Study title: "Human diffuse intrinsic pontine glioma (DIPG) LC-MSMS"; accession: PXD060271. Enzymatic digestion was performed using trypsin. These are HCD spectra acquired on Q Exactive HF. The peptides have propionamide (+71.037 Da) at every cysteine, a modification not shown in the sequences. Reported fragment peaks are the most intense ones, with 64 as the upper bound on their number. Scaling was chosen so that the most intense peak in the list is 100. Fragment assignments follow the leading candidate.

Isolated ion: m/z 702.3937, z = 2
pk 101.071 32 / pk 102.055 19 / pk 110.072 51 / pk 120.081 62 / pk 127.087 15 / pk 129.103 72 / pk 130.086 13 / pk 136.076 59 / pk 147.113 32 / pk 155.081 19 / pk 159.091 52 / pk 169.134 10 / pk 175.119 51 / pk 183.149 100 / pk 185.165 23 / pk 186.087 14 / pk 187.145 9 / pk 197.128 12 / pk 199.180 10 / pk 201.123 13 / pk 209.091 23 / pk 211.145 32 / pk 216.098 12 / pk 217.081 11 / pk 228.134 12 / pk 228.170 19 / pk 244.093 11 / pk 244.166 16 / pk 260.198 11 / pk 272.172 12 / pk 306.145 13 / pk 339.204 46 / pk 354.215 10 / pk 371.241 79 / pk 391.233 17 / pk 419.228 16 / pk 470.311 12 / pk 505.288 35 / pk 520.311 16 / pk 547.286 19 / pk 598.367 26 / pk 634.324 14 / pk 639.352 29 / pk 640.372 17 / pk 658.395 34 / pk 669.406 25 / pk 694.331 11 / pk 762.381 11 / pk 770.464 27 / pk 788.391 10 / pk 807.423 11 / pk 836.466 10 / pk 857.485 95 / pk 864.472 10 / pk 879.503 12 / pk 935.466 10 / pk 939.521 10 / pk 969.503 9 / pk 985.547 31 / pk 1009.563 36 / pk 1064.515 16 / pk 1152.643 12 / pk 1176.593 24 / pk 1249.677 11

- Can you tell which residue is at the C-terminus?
  R (arginine).

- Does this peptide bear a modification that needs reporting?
  Yep: cyclisation to pyroglutamate on the N-terminus.

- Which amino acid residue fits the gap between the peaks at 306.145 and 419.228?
  Gap 113.083: leucine or isoleucine (L/I), residue mass 113.084.

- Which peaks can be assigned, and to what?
  y1 +R 175.119
y3 +PV 371.241
y4 +V 470.311
y6 +GA 598.367
y7 +A 669.406
y8 +T 770.464
y9 +S 857.485
y10 +Q 985.547
b2 +(pyro)-QP 209.091
b3 +P 306.145
b4 +I 419.228
b5 +Q 547.286
b6 +S 634.324
y3-NH3 354.215
b8-H2O 788.391
a4 391.233
internal GAV 228.134
internal PIQ 339.204
Q immonium 101.071

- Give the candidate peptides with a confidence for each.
  (pyro)-QPPIQSTAGAVPVR
How sure: probable, 90%

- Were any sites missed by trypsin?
  Zero.